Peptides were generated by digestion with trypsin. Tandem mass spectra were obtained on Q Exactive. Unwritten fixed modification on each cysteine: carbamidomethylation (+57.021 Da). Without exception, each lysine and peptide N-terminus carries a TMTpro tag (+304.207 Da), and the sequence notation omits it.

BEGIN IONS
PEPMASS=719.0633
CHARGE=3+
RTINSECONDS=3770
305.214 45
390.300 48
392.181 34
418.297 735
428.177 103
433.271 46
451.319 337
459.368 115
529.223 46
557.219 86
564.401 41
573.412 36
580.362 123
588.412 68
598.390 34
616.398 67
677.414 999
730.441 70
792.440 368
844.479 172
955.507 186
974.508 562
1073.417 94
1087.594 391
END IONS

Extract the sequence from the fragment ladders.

Precursor at m/z 719.0633 and 3+, hence neutral mass 2154.168 Da.

The y series goes from the C-terminus, and its starting value is water plus a proton (19.018):
y1 451.319: +432.301 = K(+304.21)
y2 580.362: +129.043 = E
y3 677.414: +97.052 = P
y4 792.440: +115.026 = D
y5 955.507: +163.067 = Y
Remainder from the last y ion to MH+: 1199.67 = a gap of unknown composition

Starting from a proton (1.007), the b series reads from the N-terminus:
b1 418.297: +417.290 = L/I with the terminal +304.21
b3 616.398: +198.101 = a gap that may be P + T (this step gives no order)
b4 730.441: +114.043 = N
b6 974.508: +244.067 = a gap that may be D + E (this step gives no order)
b7 1087.594: +113.086 = L/I

Joining the ladders at b 1087.594 and y 955.507: 113.08 = L/I

Together the steps give L(198.101 Da)N(244.067 Da)LLYDPEK, with each open stretch written as its mass. Leu and Ile weigh the same, so both are written L.

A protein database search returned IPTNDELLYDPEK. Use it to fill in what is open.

PT weighs 198.100, for the gap of 198.101.
DE weighs 244.070, for the gap of 244.067.
Total: 2154.171 Da calculated, 2154.168 Da from the precursor.

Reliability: 99%
Marked peaks: cleaved tag (305.214); a1 (390.300); internal-LYD (392.181); b1 (418.297); internal-PTND (428.177); y1 (451.319); internal-PTNDE (557.219); y2 (580.362); b3-H2O (598.390); b3 (616.398); y3 (677.414); b4 (730.441); y4 (792.440); y5 (955.507); b6 (974.508); b7 (1087.594)